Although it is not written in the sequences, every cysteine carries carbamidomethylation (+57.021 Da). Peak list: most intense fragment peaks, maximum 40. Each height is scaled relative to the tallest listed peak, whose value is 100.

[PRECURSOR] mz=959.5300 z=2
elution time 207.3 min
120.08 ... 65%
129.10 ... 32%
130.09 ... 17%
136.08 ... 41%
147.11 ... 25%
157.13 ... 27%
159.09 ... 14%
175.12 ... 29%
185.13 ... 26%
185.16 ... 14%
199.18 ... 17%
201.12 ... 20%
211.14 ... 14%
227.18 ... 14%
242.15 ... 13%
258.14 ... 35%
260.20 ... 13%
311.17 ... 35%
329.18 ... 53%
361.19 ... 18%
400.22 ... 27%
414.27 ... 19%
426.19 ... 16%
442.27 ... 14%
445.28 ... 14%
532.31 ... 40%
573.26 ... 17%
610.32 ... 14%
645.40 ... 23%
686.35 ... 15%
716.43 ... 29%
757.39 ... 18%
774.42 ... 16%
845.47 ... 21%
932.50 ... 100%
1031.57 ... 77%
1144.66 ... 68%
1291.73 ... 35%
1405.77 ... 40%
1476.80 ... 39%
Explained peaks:
Imm-F: 120.08
y1-H2O+: 129.10
y1-NH3+: 130.09
y1+: 147.11
a2+: 157.13
b2+: 185.13
int(IS): 201.12
int(GLA): 242.15
int(ISG): 258.14
y2+: 260.20
b4-H2O+: 311.17
b4+: 329.18
a5+: 414.27
b5+: 442.27
y4+: 445.28
y5+: 532.31
b7-NH3+: 610.32
y6+: 645.40
y7+: 716.43
b8-NH3+: 757.39
b8+: 774.42
y8+: 845.47
y9+: 932.50
y10+: 1031.57
y11+: 1144.66
y12+: 1291.73
y13+: 1405.77
y14+: 1476.80
What it could be:
1) AISGLANFLVSEALSNALK: 99%
Modifications: none; Chemical formula: C86H144N22O27; Theoretical neutral mass: 1917.0571 Da; Precursor mass error: -6.1 ppm; Explained intensity: 80%; Bond coverage: 15 of 18; From protein: A-kinase anchor protein 11 (AKAP11, Q9UKA4); Position in protein: 611-629; Protein's organism: Homo sapiens; Measured neutral mass: 1917.045 Da; Stretches of unproven order: A1-I2, S3-G4, N16-A17

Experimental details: Sample: Homo sapiens. Experimental condition: run type: fraction series; strain: HEK293; material: cells; dose: 250 µg peptide; fraction: 05. Digestion of the proteins employed trypsin. Precursors were fragmented using HCD.